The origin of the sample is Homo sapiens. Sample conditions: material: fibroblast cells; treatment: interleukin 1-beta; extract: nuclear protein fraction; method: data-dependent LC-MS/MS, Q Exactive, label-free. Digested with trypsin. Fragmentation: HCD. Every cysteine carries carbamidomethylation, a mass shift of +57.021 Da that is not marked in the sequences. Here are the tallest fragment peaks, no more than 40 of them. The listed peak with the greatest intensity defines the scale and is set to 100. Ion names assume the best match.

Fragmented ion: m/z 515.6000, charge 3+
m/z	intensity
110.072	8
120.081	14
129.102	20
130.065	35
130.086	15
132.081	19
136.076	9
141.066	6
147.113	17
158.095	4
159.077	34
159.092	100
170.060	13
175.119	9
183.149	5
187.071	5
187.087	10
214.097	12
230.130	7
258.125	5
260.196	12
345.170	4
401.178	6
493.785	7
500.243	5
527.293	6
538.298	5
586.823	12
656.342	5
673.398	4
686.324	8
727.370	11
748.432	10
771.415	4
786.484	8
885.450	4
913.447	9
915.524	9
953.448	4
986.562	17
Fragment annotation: 147.113 [y1]; 260.196 [y2]; 673.398 [y5]; 786.484 [y6]; 915.524 [y7]; 986.562 [y8]; 493.785 [y8^2+]; 586.823 [y9^2+]; 187.071 [b2]; 129.102 [y1-H2O]; 130.086 [y1-NH3]; 159.077 [a2]; 230.130 [internal-AW-CO]; 258.125 [internal-AW]; 527.293 [internal-EIRQ]; 159.092 [imm. W]
Candidate sequences:
1) DAWWAEIRQEIK | 0.99
Modifications: none | Chemical formula: C71H105N19O20 | Protein's organism: Homo sapiens | Order taken from the database: D1-A2, R8-E10